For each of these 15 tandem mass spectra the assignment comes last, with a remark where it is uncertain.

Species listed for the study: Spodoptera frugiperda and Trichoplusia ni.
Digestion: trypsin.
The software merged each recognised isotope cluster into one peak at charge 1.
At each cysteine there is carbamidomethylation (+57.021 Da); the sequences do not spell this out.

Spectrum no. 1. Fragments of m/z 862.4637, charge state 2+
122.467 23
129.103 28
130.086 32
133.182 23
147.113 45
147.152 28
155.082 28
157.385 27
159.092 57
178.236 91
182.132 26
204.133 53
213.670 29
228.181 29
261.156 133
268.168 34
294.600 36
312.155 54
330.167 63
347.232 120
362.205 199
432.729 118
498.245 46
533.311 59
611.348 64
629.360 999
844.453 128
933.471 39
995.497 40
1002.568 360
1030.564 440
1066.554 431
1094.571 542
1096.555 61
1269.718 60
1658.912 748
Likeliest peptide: RVHLM[Oxidation]NPMVPGLTGGK with an M+1 precursor (confidence 0.90)
Fragment matches:
629.360 → y(7)
1094.571 → b(9)
1030.564 → b(9)-CH4SO
362.205 → y(4)
261.156 → y(3)
611.348 → y(7)-H2O
204.133 → y(2)
498.245 → b(8)++
147.113 → y(1)
995.497 → b(8)
130.086 → y(1)-NH3
228.181 → a(2)
155.082 → int(PG)
129.103 → y(1)-H2O

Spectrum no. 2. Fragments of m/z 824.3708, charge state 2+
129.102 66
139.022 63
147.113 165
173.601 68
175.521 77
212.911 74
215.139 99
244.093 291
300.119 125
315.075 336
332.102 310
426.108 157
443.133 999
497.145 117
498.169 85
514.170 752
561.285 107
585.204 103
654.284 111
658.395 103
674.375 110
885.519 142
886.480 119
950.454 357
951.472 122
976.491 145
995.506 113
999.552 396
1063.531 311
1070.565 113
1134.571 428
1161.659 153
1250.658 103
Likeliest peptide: CGNQ[Ammonia-loss]AAIM[Oxidation]ELDDALK (confidence 0.45) or CGN[Ammonia-loss]QAAIM[Oxidation]ELDDALK (confidence 0.25) or none of these (confidence 0.30)
The site of the modification is ambiguous.
Fragment matches (best match):
443.133 → b(4)
514.170 → b(5)
1134.571 → y(10)
950.454 → y(8)
315.075 → b(3)-NH3
1063.531 → y(9)
332.102 → b(3)
147.113 → y(1)
426.108 → b(4)-NH3
497.145 → b(5)-NH3
1070.565 → y(10)-CH4SO
674.375 → y(6)
561.285 → y(5)
585.204 → b(6)
129.102 → y(1)-H2O

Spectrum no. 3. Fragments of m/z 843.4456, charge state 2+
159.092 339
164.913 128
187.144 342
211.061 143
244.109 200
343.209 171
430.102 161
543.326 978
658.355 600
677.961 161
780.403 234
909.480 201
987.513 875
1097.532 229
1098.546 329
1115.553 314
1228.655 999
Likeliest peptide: TLGWLQSELN[Deamidated]SLPAR (confidence 0.90)
Fragment matches:
1228.655 → y(11)
543.326 → y(5)
987.513 → y(9)
658.355 → y(6)
187.144 → a(2)
159.092 → imm. W
1098.546 → y(10)-NH3
244.109 → int(GW)
343.209 → y(3)

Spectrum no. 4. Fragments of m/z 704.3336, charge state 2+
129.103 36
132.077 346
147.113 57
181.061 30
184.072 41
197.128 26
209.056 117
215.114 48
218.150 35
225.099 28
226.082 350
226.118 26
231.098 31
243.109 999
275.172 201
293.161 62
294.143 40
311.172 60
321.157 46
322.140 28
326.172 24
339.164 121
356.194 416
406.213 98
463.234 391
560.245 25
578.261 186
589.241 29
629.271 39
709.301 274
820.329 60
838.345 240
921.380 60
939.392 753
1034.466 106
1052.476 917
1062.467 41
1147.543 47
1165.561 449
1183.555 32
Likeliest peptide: NQILTEMDGMGAK (confidence 0.99)
Fragment matches:
243.109 → b(2)
1052.476 → y(10)
939.392 → y(9)
1165.561 → y(11)
356.194 → b(3)
463.234 → y(5)
226.082 → b(2)-NH3
709.301 → y(7)
838.345 → y(8)
275.172 → y(3)
578.261 → y(6)
339.164 → b(3)-NH3
1034.466 → y(10)-H2O
406.213 → y(4)
820.329 → y(8)-H2O
921.380 → y(9)-H2O
147.113 → y(1)
215.114 → a(2)
1147.543 → y(11)-H2O
129.103 → y(1)-H2O
218.150 → y(2)
231.098 → int(TE)
225.099 → b(2)-H2O
560.245 → y(6)-H2O

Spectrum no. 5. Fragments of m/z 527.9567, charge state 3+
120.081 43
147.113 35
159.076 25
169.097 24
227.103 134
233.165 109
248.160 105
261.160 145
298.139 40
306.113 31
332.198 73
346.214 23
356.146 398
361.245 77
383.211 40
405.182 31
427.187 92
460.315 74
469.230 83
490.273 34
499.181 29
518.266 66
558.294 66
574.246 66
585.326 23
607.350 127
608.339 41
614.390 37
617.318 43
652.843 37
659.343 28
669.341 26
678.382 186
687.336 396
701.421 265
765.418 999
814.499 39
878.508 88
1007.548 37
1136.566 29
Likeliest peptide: KFAPEEISSMVLTK with an M+2 precursor (confidence 0.90)
Fragment matches:
765.418 → y(7)
356.146 → int(PEE)
678.382 → y(6)
227.103 → int(PE)
248.160 → y(2)
878.508 → y(8)
469.230 → int(PEEI)
361.245 → y(3)
460.315 → y(4)
617.318 → y(11)++
120.081 → imm. F
383.211 → y(7)++
298.139 → int(APE)
1007.548 → y(9)
652.843 → y(12)++
147.113 → y(1)
405.182 → int(SSMV)
306.113 → int(SSM)
1136.566 → y(10)
169.097 → int(AP)

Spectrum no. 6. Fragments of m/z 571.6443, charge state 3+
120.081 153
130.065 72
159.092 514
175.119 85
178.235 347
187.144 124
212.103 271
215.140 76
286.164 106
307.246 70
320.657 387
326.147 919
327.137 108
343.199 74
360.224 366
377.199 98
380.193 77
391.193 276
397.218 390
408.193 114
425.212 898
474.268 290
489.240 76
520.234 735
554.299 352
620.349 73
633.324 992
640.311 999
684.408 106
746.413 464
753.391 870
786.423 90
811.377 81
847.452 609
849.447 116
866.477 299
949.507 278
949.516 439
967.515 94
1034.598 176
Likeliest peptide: PVRDGDILTLLESER (confidence 0.99)
Fragment matches:
640.311 → b(6)
633.324 → y(5)
753.391 → b(7)
520.234 → y(4)
847.452 → y(7)
746.413 → y(6)
320.657 → b(6)++
866.477 → b(8)
949.507 → b(9)-H2O
391.193 → y(3)
187.144 → int(LT-CO)
849.447 → b(8)-NH3
377.199 → b(7)++
967.515 → b(9)
175.119 → y(1)
215.140 → int(LT)

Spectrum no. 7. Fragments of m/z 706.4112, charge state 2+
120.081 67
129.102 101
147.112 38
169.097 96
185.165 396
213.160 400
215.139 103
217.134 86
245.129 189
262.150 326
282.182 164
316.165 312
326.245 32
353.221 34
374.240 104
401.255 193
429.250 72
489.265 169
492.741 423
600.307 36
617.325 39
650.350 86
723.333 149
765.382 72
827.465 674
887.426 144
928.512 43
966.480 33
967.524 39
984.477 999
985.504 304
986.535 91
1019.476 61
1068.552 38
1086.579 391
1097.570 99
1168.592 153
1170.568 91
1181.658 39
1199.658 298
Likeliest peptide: IVLTGTPLQN[Deamidated]NLK (confidence 0.98)
Fragment matches:
827.465 → y(7)
213.160 → b(2)
185.165 → a(2)
1086.579 → y(10)
1199.658 → y(11)
489.265 → y(4)
374.240 → y(3)
129.102 → y(1)-H2O
928.512 → y(8)
967.524 → y(9)-H2O
1181.658 → y(11)-H2O
617.325 → y(5)
147.112 → y(1)
1068.552 → y(10)-H2O
600.307 → y(5)-NH3
326.245 → b(3)

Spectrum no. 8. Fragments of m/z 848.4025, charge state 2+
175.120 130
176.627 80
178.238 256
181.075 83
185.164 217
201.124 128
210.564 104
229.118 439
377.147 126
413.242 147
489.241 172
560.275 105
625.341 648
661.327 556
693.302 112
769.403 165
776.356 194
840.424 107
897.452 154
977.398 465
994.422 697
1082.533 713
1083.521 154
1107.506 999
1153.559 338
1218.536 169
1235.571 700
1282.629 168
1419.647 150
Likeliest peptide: IVTM[Oxidation]QIW[Dioxidation]DTAGQER (confidence 0.90)
Fragment matches:
1107.506 → y(9)
1235.571 → y(10)
994.422 → y(8)
661.327 → y(6)
977.398 → y(8)-NH3
185.164 → a(2)
776.356 → y(7)
489.241 → y(4)
1218.536 → y(10)-NH3
1419.647 → y(12)-CH4SO
175.120 → y(1)
201.124 → int(VT)
377.147 → int(TM[Oxidation]Q)
560.275 → y(5)

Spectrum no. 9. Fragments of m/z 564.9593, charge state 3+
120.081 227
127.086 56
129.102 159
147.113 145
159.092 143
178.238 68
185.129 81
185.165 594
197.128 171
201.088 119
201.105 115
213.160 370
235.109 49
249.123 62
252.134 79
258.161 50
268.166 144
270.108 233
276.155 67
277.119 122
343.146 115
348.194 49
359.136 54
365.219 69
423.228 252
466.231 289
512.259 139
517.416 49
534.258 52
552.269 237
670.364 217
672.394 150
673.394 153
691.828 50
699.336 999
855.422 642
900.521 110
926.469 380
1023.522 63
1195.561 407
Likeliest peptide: VIVWN[Deamidated]GPAGVFEFEK (confidence 0.90)
Fragment matches:
699.336 → y(5)
855.422 → y(7)
185.165 → a(2)
1195.561 → y(11)
926.469 → y(8)
213.160 → b(2)
423.228 → y(3)
552.269 → y(4)
270.108 → int(N[Deamidated]GP)
120.081 → imm. F
670.364 → b(6)
129.102 → y(1)-H2O
147.113 → y(1)
159.092 → imm. W
512.259 → y(9)++
277.119 → int(FE)
276.155 → y(2)
1023.522 → y(9)
249.123 → int(FE-CO)
359.136 → int(WN[Deamidated]G)
534.258 → y(4)-H2O

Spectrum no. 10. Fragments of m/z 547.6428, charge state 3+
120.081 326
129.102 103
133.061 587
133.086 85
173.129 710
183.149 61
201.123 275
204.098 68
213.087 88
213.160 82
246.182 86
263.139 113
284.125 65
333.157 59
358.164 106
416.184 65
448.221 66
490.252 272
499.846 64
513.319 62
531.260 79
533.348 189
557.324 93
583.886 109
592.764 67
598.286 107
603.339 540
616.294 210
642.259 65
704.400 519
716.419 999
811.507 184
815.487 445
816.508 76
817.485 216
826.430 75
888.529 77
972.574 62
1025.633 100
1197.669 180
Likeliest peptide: TVSGVN[Deamidated]GPLVILDEVK (confidence 0.95)
Fragment matches:
716.419 → y(6)
173.129 → a(2)
603.339 → y(5)
815.487 → y(7)
201.123 → b(2)
490.252 → y(4)
616.294 → b(7)
1197.669 → y(11)
598.286 → b(7)-H2O
358.164 → int(LDE)
129.102 → y(1)-H2O
1025.633 → y(9)
246.182 → y(2)
213.160 → int(LV)
826.430 → b(9)
513.319 → y(9)++

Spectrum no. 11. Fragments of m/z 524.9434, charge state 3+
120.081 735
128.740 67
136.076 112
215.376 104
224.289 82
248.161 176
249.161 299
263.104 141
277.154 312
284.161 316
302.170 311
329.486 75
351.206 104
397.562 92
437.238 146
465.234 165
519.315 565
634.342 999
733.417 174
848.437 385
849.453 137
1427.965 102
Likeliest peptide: STLYLFDVDGTLTK (confidence 0.99)
Fragment matches:
634.342 → y(6)
120.081 → imm. F
519.315 → y(5)
848.437 → y(8)
284.161 → b(3)-H2O
277.154 → int(LY)
302.170 → b(3)
249.161 → int(LY-CO)
248.161 → y(2)
733.417 → y(7)
465.234 → b(4)
437.238 → a(4)
263.104 → int(FD)
136.076 → imm. Y

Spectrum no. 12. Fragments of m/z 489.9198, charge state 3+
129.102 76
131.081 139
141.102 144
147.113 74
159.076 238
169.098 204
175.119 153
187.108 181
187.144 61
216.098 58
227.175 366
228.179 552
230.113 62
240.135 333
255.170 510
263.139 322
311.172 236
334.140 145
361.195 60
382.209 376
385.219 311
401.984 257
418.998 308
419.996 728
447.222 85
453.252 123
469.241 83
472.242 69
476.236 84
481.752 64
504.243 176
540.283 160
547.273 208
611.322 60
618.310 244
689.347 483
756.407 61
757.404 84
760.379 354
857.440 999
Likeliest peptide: SAAPAAAAPAAAAAEEK (confidence 0.99)
Fragment matches:
857.440 → y(9)
689.347 → y(7)
382.209 → int(PAAAA)
760.379 → y(8)
240.135 → int(AAP)
618.310 → y(6)
159.076 → b(2)
311.172 → int(AAPA)
547.273 → y(5)
540.283 → b(7)
131.081 → a(2)
476.236 → y(4)
469.241 → b(6)
129.102 → y(1)-H2O
147.113 → y(1)
230.113 → b(3)
611.322 → b(8)

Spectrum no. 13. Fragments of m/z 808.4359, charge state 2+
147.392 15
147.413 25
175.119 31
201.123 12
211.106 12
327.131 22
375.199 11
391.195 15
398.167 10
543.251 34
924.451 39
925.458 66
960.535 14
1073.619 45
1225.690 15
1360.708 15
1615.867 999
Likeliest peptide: VRDGDILTLLESER (confidence 0.90)
Fragment matches:
1615.867 → prec
1073.619 → y(9)
543.251 → b(5)
175.119 → y(1)
391.195 → y(3)
1225.690 → b(11)
1360.708 → y(12)
960.535 → y(8)

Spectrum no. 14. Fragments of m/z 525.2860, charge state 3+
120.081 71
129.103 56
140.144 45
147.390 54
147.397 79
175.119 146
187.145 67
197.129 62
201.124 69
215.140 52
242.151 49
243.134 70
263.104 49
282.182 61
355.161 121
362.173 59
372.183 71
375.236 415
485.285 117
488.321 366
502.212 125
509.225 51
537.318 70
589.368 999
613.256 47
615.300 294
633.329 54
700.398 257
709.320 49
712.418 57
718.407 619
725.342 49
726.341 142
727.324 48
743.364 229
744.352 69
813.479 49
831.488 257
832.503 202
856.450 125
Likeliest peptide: N[Deamidated]KEELQLETLSIR (confidence 0.98)
Fragment matches:
589.368 → y(5)
718.407 → y(6)
375.236 → y(3)
488.321 → y(4)
615.300 → b(5)
700.398 → y(6)-H2O
831.488 → y(7)
743.364 → b(6)
175.119 → y(1)
726.341 → b(6)-NH3
502.212 → b(4)
856.450 → b(7)
355.161 → b(3)-H2O
372.183 → b(6)++
243.134 → int(EL)
201.124 → int(LS)
187.145 → int(TL-CO)
197.129 → int(TL-H2O)
215.140 → int(TL)
242.151 → int(LQ)
725.342 → b(6)-H2O
813.479 → y(7)-H2O

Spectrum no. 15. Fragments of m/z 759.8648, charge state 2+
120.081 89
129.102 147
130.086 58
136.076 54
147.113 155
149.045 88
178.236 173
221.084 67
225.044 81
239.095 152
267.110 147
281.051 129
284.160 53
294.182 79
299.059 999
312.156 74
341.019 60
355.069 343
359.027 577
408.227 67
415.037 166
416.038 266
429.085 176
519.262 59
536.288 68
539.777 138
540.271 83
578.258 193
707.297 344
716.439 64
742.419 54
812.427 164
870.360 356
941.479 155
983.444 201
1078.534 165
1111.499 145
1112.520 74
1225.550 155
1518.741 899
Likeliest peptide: TN[Ammonia-loss]LEHEYIQNFK (confidence 0.70) or none of these (confidence 0.30)
Fragment matches:
870.360 → b(7)
707.297 → b(6)
983.444 → b(8)
578.258 → b(5)
1078.534 → y(8)
812.427 → y(6)
941.479 → y(7)
147.113 → y(1)
1225.550 → b(10)
129.102 → y(1)-H2O
1111.499 → b(9)
539.777 → y(8)++
120.081 → imm. F
294.182 → y(2)
312.156 → b(3)
536.288 → y(4)
408.227 → y(3)
519.262 → y(4)-NH3
130.086 → y(1)-NH3
136.076 → imm. Y
284.160 → a(3)